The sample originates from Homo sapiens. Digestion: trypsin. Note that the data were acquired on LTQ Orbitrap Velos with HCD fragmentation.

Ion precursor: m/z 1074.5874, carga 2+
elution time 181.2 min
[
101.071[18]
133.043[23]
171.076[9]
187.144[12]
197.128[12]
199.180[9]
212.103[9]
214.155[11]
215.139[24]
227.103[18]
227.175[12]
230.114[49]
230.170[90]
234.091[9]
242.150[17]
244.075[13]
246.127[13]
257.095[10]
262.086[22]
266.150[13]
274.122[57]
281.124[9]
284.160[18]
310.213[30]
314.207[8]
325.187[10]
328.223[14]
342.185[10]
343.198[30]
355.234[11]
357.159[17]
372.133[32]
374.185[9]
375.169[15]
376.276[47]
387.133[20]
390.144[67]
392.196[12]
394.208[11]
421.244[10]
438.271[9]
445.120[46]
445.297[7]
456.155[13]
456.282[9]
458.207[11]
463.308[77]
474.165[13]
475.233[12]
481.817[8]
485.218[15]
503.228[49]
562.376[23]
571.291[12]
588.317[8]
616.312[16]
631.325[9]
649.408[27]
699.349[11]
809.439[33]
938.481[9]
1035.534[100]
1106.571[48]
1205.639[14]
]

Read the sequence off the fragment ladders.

The precursor at m/z 1074.5874 with charge 2+ has a neutral mass of 2147.160 Da.

Take water plus a proton (19.018) as the start and read the y series from the C-terminus:
y1 376.276: +357.258 = K(+229.16)
y2 463.308: +87.032 = S
y3 562.376: +99.068 = V
y4 649.408: +87.032 = S
y5 809.439: +160.031 = C(+57.02)
y6 938.481: +129.042 = E
y7 1035.534: +97.053 = P
y8 1106.571: +71.037 = A
y9 1205.639: +99.068 = V
Subtracting the last y ion from MH+: 942.53 = a gap, left open

From the N-terminus, the b series, with one proton (1.007) as its origin:
b2 274.122: +273.115 = a gap (could be C(+57.02) + L/I, or S + W, in either order)
b3 375.169: +101.047 = T
b4 503.228: +128.059 = Q
b5 616.312: +113.084 = L/I

Between the cleavages of b 616.312 and y 1205.639, by the precursor mass: 327.22 = a gap, left open

Result: [273.115 Da]TQL[327.22 Da]VAPEC[Carbamidomethyl]SVSK[TMT6plex], incomplete where a mass is shown. Each L may be isoleucine.

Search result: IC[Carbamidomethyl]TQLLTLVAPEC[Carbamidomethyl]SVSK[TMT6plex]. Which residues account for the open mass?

Gap 273.115 -> IC[Carbamidomethyl] (273.115)
Gap 327.22 -> LTL (327.216)
Calculated mass 2147.153 Da; observed 2147.160 Da.

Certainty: very strong
Fragment matches:
101.071,immonium Q
133.043,immonium C(cam)
187.144,internal LT-CO
197.128,internal LT-H2O
199.180,internal LL-CO
212.103,internal TQ-H2O
214.155,internal QL-CO
215.139,internal LT
227.103,internal PE
227.175,internal LL
230.114,internal TQ
230.170,intact tag
234.091,internal C[Carbamidomethyl]T-CO
242.150,internal QL
244.075,internal C[Carbamidomethyl]T-H2O
246.127,a2
262.086,internal C[Carbamidomethyl]T
274.122,b2
310.213,internal LLT-H2O
314.207,internal TLV
325.187,internal TQL-H2O
328.223,internal LLT
343.198,internal TQL
355.234,internal QLL
357.159,b3-H2O
372.133,internal C[Carbamidomethyl]TQ-H2O
375.169,b3
376.276,y1
387.133,internal PEC[Carbamidomethyl]
390.144,internal C[Carbamidomethyl]TQ
445.297,y2-H2O
456.282,internal TQLL
463.308,y2
474.165,internal PEC[Carbamidomethyl]S
475.233,a4
485.218,b4-H2O
503.228,b4
562.376,y3
588.317,a5
616.312,b5
649.408,y4
809.439,y5
938.481,y6
1035.534,y7
1106.571,y8
1205.639,y9